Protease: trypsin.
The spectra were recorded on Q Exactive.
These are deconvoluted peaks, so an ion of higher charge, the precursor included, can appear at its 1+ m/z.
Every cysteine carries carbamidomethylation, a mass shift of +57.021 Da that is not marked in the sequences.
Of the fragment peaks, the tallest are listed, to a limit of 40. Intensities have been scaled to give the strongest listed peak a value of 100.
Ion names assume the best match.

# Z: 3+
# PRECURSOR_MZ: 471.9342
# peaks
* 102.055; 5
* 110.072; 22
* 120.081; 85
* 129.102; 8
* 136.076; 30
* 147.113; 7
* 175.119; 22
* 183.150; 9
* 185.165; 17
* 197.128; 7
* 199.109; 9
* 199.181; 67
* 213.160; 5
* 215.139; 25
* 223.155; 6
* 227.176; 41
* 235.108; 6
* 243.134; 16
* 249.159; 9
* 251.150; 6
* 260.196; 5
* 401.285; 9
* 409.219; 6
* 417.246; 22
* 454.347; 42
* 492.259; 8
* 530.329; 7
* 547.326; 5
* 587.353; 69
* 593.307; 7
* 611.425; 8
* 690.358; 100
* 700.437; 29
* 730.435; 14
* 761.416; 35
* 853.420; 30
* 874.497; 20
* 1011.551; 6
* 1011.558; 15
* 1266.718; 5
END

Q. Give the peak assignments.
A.
ion	m/z
imm(H)	110.072
imm(F)	120.081
y1	175.119
y3	401.285
y7	761.416
y8	874.497
y9	1011.558
y12	1266.718

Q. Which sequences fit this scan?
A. {"FGVVHISTGDLIR": "99%"}

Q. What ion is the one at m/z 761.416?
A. The peak at m/z 761.416 belongs to y7, i.e. the last 7 residues (STGDLIR), charge 1+.

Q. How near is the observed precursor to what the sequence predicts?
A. Error in ppm: +2.2 (calculated m/z 471.9331).

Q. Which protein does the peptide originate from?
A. Adenylate kinase, putative (Tb10.70.7330, Q38CF7), residues 73 to 85.